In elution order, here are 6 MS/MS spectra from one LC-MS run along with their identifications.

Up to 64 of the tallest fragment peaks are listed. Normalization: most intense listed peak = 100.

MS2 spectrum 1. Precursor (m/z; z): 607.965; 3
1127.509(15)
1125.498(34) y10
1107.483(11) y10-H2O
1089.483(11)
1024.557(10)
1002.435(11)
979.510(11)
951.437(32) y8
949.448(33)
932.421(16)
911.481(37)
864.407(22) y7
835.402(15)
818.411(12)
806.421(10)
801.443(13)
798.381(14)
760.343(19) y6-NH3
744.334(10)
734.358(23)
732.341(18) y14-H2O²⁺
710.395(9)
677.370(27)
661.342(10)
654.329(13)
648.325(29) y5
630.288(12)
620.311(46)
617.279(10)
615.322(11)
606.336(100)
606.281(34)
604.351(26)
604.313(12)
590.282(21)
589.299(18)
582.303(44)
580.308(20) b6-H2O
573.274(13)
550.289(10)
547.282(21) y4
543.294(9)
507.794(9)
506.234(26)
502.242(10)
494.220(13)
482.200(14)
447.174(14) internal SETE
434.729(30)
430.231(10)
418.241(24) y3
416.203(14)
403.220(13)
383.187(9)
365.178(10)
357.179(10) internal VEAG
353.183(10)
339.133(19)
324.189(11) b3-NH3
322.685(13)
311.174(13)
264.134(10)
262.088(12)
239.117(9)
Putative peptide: QLVEAGVSSSSETEKDR
Estimated confidence: 90%
Other contenders: -
Chemical formula: C73H124N22O32
Bonds covered: 6 of 16
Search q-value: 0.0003

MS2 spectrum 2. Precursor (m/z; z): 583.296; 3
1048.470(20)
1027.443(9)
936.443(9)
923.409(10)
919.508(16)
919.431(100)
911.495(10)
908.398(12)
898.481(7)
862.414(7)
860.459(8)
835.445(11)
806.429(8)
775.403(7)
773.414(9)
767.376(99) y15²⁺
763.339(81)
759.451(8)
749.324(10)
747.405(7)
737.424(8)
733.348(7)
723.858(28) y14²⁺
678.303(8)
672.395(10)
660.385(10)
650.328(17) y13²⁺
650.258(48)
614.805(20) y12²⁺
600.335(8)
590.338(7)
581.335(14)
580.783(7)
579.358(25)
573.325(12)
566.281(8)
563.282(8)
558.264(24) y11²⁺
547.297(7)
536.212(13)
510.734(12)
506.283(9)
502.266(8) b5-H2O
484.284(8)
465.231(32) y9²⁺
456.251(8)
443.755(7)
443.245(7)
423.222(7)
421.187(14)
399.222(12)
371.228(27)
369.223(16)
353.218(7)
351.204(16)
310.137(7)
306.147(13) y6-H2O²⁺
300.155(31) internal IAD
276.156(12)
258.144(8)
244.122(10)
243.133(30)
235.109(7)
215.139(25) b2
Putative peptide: TLSFAIADGSRPGNEGR
Estimated confidence: 90%
Other contenders: -
Chemical formula: C73H118N24O26
Bonds covered: 6 of 16
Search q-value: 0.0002

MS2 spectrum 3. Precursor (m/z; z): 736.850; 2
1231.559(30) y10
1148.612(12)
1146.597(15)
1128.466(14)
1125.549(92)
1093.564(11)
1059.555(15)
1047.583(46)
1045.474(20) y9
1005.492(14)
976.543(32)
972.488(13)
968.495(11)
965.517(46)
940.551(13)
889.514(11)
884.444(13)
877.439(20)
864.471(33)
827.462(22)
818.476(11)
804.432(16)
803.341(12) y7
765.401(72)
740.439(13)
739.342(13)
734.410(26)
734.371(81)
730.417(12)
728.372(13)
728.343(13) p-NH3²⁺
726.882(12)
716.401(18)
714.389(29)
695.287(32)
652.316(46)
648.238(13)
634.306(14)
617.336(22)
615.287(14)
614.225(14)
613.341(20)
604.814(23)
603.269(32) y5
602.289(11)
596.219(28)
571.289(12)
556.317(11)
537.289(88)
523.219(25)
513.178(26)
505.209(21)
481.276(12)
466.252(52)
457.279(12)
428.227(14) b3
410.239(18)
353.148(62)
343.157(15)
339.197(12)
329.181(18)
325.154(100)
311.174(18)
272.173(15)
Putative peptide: IQWLEAEPDDEK
Estimated confidence: 90%
Other contenders: -
Chemical formula: C65H97N15O24
Bonds covered: 4 of 11
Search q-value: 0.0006

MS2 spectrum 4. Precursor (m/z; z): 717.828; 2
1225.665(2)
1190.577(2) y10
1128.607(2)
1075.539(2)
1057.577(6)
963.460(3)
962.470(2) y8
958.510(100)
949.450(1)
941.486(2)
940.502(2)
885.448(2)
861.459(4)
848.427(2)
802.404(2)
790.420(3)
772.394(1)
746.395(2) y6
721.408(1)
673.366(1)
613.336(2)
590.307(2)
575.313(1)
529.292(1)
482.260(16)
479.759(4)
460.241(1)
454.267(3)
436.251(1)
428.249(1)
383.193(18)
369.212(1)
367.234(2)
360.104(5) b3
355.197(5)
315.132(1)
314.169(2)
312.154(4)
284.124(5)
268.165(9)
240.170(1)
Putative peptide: DEDLSEEDLELK
Estimated confidence: 90%
Other contenders: -
Chemical formula: C59H95N13O28
Bonds covered: 4 of 11
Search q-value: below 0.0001

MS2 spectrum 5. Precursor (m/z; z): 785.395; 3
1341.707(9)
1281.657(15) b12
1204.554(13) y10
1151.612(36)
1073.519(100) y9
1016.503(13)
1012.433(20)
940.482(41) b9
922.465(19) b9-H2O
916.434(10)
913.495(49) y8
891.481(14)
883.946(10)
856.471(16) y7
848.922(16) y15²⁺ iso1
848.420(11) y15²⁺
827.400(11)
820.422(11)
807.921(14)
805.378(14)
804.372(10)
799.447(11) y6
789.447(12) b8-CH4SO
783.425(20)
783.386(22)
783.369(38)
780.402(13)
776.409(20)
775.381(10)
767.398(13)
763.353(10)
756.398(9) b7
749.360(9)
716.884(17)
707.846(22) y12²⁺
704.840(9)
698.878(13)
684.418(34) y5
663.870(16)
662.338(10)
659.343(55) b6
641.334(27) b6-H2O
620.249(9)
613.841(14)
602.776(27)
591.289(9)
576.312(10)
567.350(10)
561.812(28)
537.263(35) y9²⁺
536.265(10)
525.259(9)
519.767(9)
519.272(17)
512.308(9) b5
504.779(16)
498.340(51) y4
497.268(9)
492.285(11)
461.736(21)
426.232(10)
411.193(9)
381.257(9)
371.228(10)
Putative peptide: TPSLLM(+15.99)PPSPIMC(+57.02)GGDWPLLR
Estimated confidence: 98%
Other contenders: -
Chemical formula: C105H168N26O29S3
Bonds covered: 11 of 20
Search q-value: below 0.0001

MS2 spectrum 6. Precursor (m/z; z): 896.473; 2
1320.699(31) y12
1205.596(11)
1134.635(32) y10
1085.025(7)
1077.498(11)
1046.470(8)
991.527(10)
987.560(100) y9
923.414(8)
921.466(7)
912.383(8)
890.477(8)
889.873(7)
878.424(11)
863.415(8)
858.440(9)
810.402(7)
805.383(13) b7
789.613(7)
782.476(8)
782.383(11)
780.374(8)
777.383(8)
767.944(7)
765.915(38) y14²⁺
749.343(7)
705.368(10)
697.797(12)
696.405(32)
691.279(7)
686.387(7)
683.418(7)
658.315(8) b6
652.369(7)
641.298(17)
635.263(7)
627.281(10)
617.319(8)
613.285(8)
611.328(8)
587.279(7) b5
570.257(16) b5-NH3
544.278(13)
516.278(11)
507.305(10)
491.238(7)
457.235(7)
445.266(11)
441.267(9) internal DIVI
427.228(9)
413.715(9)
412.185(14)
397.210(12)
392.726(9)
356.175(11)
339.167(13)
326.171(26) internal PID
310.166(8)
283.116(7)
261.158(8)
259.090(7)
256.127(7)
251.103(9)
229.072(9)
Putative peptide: FNPIDAFPGDIVIFAR
Estimated confidence: 90%
Other contenders: -
Chemical formula: C86H126N20O22
Bonds covered: 5 of 15
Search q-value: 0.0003

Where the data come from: The sample was prepared from Arabidopsis thaliana. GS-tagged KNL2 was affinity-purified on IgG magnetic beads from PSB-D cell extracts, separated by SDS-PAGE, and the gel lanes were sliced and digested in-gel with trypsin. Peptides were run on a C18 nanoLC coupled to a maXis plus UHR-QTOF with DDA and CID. Conditions of this sample: extract: IgG bead affinity purification, in-gel tryptic digest. enzyme=trypsin. Note that the instrument was maXis.